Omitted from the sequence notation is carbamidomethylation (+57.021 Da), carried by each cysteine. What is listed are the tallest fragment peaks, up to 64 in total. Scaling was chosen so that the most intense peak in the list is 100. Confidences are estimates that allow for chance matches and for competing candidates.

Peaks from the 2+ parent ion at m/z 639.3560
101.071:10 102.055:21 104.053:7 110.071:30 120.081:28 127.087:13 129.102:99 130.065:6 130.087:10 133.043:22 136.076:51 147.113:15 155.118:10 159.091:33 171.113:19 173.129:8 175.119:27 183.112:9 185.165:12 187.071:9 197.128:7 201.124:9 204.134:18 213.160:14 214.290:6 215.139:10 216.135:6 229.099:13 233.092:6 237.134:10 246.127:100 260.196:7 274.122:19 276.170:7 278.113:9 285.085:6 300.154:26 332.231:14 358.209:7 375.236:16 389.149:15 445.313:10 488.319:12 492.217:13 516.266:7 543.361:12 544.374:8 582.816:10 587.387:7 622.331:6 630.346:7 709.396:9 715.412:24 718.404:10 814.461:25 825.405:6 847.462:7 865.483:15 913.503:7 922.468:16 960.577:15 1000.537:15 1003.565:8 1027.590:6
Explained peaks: y2 = 260.196, y6 = 718.404, y7 = 865.483, y10^2+ = 582.816, b2 = 171.113, b3 = 300.154, y7-H2O = 847.462, precursor-H2O^2+ = 630.346, imm(Q) = 101.071, imm(E) = 102.055, imm(F) = 120.081
Candidate peptides:
#1 LGELFKDQSKL, probability 0.90
PTMs: none | Chemical formula: C58H96N14O18 | Calculated monoisotopic mass: 1276.7027 Da | Mass error: -4.1 ppm | Matched intensity: 16% | Organism: Dreissena polymorpha | Precursor neutral mass: 1276.697 Da | Order taken from the database: K6-S9, K10-L11

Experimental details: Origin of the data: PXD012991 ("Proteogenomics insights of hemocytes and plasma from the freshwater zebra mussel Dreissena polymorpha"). The sample originates from Dreissena polymorpha. The proteins had been digested by trypsin. The measurements were made on Q Exactive.